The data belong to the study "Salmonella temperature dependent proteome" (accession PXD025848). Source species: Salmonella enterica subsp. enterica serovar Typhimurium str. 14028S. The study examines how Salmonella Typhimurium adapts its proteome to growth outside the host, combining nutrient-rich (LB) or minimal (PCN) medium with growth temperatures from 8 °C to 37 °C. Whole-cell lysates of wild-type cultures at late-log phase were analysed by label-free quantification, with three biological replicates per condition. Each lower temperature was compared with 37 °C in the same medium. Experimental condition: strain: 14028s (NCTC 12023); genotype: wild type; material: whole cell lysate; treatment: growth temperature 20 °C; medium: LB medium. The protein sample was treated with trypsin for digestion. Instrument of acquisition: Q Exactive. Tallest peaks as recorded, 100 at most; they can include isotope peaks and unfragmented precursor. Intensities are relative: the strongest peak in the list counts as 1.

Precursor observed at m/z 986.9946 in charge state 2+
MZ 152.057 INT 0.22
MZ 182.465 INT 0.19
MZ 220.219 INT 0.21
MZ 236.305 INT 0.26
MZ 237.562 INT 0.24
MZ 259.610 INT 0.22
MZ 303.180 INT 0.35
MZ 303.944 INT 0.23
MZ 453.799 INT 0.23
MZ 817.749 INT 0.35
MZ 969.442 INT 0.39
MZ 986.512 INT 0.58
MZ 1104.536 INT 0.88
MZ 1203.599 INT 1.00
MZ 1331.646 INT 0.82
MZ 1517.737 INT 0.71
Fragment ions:
303.180: y3
1104.536: y10
1203.599: y11
1331.646: y12
1517.737: y13
Proposed peptide: IAEAAWQVNETTENIGAR, 90%
Mods: none | Monoisotopic mass: 1971.9650 Da | Precursor mass error: +4.9 ppm | Share of listed intensity explained: 55% | Bonds covered: 5 of 17 | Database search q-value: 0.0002 | Measured neutral mass: 1971.975 Da